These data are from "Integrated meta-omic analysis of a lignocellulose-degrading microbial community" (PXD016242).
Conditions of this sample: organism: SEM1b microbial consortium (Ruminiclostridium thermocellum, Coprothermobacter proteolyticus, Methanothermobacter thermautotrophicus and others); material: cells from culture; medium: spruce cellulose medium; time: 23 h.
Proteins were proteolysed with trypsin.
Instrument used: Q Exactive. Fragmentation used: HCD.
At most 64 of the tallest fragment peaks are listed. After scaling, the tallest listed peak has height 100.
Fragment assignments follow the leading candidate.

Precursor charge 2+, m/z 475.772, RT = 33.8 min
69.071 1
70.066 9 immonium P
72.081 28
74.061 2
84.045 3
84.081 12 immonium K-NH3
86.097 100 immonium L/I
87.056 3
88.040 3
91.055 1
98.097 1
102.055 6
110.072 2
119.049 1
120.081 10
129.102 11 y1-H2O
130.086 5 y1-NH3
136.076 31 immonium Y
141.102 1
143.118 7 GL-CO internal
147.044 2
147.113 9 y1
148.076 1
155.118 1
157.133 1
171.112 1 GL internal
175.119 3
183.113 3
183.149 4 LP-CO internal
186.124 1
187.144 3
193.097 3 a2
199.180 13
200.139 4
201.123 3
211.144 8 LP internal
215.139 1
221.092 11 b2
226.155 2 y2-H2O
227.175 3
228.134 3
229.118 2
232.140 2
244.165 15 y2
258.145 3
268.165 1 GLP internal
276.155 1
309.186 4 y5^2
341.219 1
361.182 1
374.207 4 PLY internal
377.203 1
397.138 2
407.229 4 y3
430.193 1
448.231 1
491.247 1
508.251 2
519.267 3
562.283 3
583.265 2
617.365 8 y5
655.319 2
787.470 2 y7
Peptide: YGLPLYPK 99%
Theoretical neutral mass: 949.5273 Da
Cleavages seen: 6 of 7
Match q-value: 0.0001
Observed mass: 949.529 Da
Residues the ladder does not order: P4-L5